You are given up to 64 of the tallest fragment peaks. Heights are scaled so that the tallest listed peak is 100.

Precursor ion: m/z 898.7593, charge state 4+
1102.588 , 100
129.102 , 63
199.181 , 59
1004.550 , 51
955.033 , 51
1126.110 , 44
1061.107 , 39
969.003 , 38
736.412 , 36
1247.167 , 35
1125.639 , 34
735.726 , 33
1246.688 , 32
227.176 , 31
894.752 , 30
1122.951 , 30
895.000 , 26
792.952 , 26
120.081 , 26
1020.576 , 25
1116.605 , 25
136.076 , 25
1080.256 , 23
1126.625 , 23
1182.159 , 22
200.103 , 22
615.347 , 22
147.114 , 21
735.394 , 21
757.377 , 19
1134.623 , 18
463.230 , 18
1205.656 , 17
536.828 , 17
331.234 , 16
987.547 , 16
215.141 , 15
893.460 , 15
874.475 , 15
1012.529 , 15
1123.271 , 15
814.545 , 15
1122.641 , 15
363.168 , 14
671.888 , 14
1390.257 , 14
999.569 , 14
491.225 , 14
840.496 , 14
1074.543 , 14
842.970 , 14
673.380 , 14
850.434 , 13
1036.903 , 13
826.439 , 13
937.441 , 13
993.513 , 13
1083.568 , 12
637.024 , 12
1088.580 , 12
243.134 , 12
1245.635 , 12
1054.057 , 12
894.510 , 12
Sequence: IIEKNKNFIELELVNDDHSLSNLVKEILLAK
Posterior probability: 90%
Formula: C162H271N41O50 | Calculated mass: 3590.9923 Da | Precursor mass error: +4.4 ppm | Share of listed intensity explained: 47% | Neutral mass: 3591.008 Da
Identified fragments: 147.114 y1 +K | 331.234 y3 +LA | 814.545 y7 | 955.033 y17 2+ | 637.024 y17 3+ | 1004.550 y18 2+ +V | 1061.107 y19 2+ +L | 1125.639 y20 2+ +E | 1182.159 y21 2+ +L | 1246.688 y22 2+ +E | 1036.903 y27 3+ | 227.176 b2 +II | 840.496 b7 | 987.547 b8 +F | 615.347 b10 2+ +IE | 671.888 b11 2+ +L | 736.412 b12 2+ +E | 792.952 b13 2+ +L | 1012.529 b26 3+ | 129.102 y1-H2O | 1116.605 y20-H2O 2+ | 1074.543 b18-NH3 2+ | 199.181 a2 | 894.510 p-NH3 4+ | 215.141 internal IE-CO | 243.134 internal IE | 120.081 immonium F

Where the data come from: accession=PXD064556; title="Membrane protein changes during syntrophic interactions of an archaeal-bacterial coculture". Species listed for the study: Nitratidesulfovibrio vulgaris str. Hildenborough and Methanococcus maripaludis S2. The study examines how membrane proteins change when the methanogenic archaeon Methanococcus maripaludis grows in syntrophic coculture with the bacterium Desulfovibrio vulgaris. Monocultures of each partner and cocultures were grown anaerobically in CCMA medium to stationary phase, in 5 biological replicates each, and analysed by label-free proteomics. Conditions of this sample: treatment: monoculture; material: whole cells; medium: CCMA medium, anaerobic, 37 °C; time: stationary phase. The proteins underwent trypsin digestion. Mass spectrometer: Orbitrap Exploris 480. Fragmentation method: HCD.